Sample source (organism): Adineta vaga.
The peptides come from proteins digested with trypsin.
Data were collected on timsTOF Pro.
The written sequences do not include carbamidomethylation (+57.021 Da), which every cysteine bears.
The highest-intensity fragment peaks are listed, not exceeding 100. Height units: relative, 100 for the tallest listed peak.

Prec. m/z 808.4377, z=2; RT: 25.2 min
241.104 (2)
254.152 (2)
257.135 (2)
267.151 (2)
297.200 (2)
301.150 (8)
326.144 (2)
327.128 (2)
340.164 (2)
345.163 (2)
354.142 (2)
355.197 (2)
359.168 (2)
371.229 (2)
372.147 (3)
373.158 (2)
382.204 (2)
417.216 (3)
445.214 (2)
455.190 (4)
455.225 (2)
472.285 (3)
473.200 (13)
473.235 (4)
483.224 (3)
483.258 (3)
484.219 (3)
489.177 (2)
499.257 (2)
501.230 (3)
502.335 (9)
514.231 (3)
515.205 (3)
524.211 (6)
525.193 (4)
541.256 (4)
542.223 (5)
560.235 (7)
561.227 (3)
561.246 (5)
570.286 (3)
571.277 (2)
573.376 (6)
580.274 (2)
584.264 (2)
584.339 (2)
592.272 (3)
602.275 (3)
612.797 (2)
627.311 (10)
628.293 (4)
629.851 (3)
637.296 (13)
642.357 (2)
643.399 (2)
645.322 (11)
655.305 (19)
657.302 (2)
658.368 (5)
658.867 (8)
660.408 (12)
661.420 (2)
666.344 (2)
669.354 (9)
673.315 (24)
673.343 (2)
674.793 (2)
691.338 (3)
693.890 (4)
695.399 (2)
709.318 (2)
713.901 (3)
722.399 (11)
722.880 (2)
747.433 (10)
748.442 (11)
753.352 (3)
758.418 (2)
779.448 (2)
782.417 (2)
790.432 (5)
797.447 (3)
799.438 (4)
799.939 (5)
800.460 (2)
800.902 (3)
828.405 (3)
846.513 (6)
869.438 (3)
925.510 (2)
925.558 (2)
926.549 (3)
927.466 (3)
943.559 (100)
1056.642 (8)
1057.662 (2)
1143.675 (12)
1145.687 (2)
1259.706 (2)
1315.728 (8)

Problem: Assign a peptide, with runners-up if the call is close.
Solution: TAGAGDSLPVSSAGAVKK
Confidence: 99%
Competing matches: -

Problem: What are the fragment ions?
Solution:
- y10, 943.56
- b8, 673.32
- b8-H2O, 655.31
- b6, 473.20
- y7, 660.41
- y12, 1143.68
- y16^2, 722.40
- a8, 645.32
- y8, 747.43
- y5, 502.34
- y14, 1315.73
- y11, 1056.64
- b4, 301.15
- b7, 560.24
- y6, 573.38
- y9, 846.51
- parent-NH3^2, 799.94
- b7-H2O, 542.22
- y14^2, 658.37
- b6-H2O, 455.19
- parent-H2O^2, 799.44
- y15^2, 693.89
- y13^2, 629.85
- y10-NH3, 926.55
- y10^2, 472.29
- b10, 869.44
- y10-H2O, 925.56
- b5-H2O, 340.16

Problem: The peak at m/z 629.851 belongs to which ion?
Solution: m/z 629.851 corresponds to y13^2, i.e. the last 13 residues (DSLPVSSAGAVKK), charge 2+.